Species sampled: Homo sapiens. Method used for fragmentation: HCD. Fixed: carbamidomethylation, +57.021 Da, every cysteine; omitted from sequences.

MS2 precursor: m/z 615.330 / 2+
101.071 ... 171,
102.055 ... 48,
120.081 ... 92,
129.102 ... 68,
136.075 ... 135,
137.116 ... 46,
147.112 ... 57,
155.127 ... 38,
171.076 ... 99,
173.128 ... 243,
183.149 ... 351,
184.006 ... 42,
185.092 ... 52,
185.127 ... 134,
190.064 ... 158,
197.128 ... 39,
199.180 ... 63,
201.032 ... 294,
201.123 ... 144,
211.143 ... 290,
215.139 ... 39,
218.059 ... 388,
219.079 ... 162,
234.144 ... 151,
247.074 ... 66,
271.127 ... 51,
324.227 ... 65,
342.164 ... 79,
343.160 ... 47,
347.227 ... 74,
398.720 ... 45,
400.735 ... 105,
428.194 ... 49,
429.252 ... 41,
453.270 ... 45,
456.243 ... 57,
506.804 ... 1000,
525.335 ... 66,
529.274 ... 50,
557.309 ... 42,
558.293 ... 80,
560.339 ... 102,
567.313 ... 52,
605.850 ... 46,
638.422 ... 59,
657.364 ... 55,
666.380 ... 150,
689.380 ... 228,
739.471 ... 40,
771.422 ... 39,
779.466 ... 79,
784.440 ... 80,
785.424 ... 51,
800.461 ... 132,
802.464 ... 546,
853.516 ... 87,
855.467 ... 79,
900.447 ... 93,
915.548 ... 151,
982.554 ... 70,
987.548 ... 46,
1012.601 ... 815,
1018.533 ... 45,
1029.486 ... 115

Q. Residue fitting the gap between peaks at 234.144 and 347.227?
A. The difference is 113.083, which corresponds to leucine or isoleucine (L/I), residue mass 113.084.

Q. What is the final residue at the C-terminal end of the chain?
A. Lysine, K.

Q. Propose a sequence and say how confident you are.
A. GCPLLENVISK
Match confidence: 0.99

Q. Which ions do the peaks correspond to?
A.
  147.112 y1
  234.144 y2
  347.227 y3
  560.339 y5
  689.380 y6
  802.464 y7
  915.548 y8
  1012.601 y9
  506.804 y9^2
  218.059 b2
  428.194 b4
  129.102 y1-18
  190.064 a2
  173.128 int. IS-28
  183.149 int. PL-28
  201.123 int. IS
  211.143 int. PL
  324.227 int. PLL
  343.160 int. ENV
  453.270 int. PLLE
  456.243 int. LENV
  567.313 int. PLLEN
  666.380 int. PLLENV
  102.055 E immonium